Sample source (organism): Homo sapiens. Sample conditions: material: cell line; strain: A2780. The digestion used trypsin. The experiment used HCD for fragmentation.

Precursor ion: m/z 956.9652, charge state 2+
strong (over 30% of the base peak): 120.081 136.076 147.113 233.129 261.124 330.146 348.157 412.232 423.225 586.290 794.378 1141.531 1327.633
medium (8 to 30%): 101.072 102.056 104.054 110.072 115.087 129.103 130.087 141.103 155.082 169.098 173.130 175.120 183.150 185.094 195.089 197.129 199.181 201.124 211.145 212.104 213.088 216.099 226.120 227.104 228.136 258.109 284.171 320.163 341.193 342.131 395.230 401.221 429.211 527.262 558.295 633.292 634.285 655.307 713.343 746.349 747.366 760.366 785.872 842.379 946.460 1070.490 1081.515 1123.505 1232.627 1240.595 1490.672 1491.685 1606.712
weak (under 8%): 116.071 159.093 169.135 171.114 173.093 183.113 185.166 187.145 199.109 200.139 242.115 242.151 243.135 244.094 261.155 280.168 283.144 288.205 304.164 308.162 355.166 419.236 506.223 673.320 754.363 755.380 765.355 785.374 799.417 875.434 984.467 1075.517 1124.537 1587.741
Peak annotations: [(147.113, "y1+"), (284.171, "y2+"), (341.193, "y3+"), (412.232, "y4+"), (527.262, "y5+"), (713.343, "y6+"), (842.379, "y7+"), (1070.490, "y9+"), (1141.531, "y10+"), (1240.595, "y11+"), (1327.633, "y12+"), (1490.672, "y13+"), (1587.741, "y14+"), (794.378, "y14++"), (213.088, "b2+"), (423.225, "b4+"), (586.290, "b5+"), (673.320, "b6+"), (129.103, "y1-H2O+"), (130.087, "y1-NH3+"), (1123.505, "y10-H2O+"), (785.374, "y14-H2O++"), (785.872, "y14-NH3++"), (308.162, "b3-H2O+"), (655.307, "b6-H2O+"), (185.094, "a2+"), (395.230, "a4+"), (558.295, "a5+"), (171.114, "internal-VA"), (183.150, "internal-LP-CO"), (195.089, "internal-GH"), (211.145, "internal-LP"), (233.129, "internal-PY-CO"), (243.135, "internal-LE"), (244.094, "internal-DAG"), (261.124, "internal-PY"), (330.146, "internal-PYS-H2O"), (348.157, "internal-PYS"), (429.211, "internal-LEW"), (633.292, "internal-PYSVAD"), (101.072, "imm(Q)"), (102.056, "imm(E)"), (110.072, "imm(H)"), (136.076, "imm(Y)"), (159.093, "imm(W)"), (1491.685, "y13+ 13C")]
Interpretation: [Gln->pyro-Glu]-QTLPYSVADLEWDAGHK (firm, 99%)
Chemical formula: C87H125N21O28
Calculated mass: 1911.9003 Da
Matched intensity: 70%
Cleavages seen: 14 of 16
Protein: Metal-response element-binding transcription factor 2 (MTF2, Q9Y483)
Location: 180-196
Observed mass: 1911.916 Da
Stretches of unproven order: Q1-T2, D9-L10